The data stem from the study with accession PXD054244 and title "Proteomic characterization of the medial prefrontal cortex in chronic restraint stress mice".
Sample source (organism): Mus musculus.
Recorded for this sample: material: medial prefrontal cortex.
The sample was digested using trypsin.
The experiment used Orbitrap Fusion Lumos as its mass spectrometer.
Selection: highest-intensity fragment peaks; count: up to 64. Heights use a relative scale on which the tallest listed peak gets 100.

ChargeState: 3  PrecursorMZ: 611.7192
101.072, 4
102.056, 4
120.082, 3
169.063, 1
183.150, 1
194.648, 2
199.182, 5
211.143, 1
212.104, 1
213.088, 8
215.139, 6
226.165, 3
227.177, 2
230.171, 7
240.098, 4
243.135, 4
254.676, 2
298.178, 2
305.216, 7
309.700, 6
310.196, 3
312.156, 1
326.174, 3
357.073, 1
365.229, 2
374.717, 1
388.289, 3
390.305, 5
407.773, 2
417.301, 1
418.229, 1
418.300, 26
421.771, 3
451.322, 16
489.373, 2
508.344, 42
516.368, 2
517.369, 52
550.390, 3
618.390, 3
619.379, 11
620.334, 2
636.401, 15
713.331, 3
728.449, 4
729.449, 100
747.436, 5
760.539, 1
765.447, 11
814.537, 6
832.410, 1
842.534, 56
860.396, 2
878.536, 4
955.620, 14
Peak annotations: y1+ +K(+304.21) at 451.322; y1++ at 226.165; y2+ +G at 508.344; y2++ at 254.676; y3+ +Q at 636.401; y4+ +E at 765.447; y5+ +L at 878.536; b1+ +(+304.21)-I at 418.300; b2+ +V at 517.369; b4+ +PD at 729.449; b5+ +I at 842.534; b6+ +L at 955.620; y3-H2O+ at 618.390; y3-NH3+ at 619.379; y4-H2O+ at 747.436; y4-NH3++ at 374.717; a1+ at 390.305; a2+ at 489.373; a5+ at 814.537; int(IL-CO) at 199.182; int(PD) at 213.088; int(LE-CO) at 215.139; int(IL) at 227.177; int(LE) at 243.135; int(VPD) at 312.156; int(PDI) at 326.174; imm Q at 101.072; imm E at 102.056; tag ion at 305.216
Proposed sequence: (+304.21)-IVPDILLEQGK(+304.21)
Estimated confidence: secure, 99%
Modified residues: a TMTpro tag on the N-terminus and a TMTpro tag on K11
Molecular formula: C72[13C]14H147N15[15N]4O23
Precursor mass error: +4.9 ppm
Cleavages seen: 9 of 10
Protein: Citrate synthase (Csl, Q80X68)
Protein positions: 383-393
Order taken from the database: P3-D4